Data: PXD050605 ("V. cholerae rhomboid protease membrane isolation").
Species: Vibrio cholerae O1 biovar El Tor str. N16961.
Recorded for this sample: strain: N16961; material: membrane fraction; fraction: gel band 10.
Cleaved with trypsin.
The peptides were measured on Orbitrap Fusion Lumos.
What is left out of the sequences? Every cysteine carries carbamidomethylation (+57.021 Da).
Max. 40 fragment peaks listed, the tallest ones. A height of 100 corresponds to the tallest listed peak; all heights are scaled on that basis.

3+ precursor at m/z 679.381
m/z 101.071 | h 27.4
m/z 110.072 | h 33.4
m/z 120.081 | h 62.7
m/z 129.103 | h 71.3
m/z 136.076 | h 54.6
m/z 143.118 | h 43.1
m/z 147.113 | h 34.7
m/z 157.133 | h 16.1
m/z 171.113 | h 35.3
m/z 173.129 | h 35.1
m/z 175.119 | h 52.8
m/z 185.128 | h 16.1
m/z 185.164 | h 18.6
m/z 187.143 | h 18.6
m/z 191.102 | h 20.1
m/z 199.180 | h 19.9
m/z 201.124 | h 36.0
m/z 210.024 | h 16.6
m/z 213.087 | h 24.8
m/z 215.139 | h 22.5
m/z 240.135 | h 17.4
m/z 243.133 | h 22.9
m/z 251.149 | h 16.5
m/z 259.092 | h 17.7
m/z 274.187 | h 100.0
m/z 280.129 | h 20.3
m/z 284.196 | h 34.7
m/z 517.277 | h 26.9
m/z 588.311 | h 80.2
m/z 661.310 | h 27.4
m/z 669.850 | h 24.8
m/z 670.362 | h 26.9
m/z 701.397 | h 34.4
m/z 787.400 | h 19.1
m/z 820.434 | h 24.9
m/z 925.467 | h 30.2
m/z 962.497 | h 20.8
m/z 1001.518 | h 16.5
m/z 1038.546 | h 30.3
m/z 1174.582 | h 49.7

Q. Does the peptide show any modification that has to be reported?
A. None to report.

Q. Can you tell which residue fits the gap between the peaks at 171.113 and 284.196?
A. The peaks are 113.083 apart, matching leucine or isoleucine (L/I) with residue mass 113.084.

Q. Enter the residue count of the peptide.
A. Its length is 19 residues.

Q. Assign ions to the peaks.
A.
  110.07 Imm-H
  120.08 Imm-F
  143.12 a2
  157.13 internal-IA-CO
  171.11 b2
  173.13 internal-SL-CO
  175.12 y1
  185.13 internal-IA
  201.12 internal-SL
  213.09 internal-PD
  251.15 internal-IH
  274.19 y2
  284.20 b3
  517.28 y5
  588.31 y6
  701.40 y7
  820.43 y15++
  962.50 y9
  1174.58 y11

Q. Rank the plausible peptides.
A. GLIIHSLKPDNFIAGADVR
Reliability: 99%

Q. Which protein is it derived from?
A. Fatty acid oxidation complex subunit alpha (fadJ, Q9KT58), residues 55 to 73.

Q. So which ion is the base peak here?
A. Ion y2 is the peak at m/z 274.187: the last 2 residues (VR), charge 1+.

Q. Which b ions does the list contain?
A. b2 and b3.

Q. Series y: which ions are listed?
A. y1, y2, y5, y6, y7, y9, y11 and y15.